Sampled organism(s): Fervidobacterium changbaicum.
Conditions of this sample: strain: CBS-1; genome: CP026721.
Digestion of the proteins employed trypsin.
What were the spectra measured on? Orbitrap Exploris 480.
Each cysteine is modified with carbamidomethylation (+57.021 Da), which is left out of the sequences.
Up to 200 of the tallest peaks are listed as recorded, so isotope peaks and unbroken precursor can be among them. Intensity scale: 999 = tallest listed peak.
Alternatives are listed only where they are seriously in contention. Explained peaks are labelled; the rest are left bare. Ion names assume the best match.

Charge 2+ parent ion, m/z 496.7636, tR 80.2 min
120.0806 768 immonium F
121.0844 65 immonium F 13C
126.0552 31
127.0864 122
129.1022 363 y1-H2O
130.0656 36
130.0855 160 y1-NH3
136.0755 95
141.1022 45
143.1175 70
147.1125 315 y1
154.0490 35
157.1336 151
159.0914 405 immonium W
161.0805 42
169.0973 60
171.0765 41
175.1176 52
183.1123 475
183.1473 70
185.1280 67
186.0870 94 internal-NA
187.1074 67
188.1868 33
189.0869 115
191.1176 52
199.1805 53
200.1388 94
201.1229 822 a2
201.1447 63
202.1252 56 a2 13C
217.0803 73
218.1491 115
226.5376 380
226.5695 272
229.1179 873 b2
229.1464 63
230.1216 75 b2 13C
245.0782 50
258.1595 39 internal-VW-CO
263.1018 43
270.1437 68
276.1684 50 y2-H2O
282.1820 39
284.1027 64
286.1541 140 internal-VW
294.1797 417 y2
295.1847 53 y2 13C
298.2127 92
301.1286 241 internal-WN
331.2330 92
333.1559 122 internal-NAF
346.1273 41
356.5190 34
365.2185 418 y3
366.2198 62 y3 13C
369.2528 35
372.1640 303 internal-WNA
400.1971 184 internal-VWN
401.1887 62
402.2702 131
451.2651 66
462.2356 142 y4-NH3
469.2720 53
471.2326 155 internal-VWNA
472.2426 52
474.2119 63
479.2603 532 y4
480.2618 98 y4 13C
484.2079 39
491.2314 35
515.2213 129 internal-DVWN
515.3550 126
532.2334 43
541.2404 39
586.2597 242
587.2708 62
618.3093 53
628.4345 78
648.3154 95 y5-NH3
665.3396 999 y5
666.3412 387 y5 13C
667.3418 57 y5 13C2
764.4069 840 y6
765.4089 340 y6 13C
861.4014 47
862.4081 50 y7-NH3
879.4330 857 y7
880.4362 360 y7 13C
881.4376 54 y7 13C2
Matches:
1. LDVWNAFK	very high, 99%
PTMs: none; Formula: C48H69N11O12; Monoisotopic mass: 991.5127 Da; Precursor error: -0.1 ppm; Cleavages seen: 7 of 7; Residues whose order the peaks leave open: none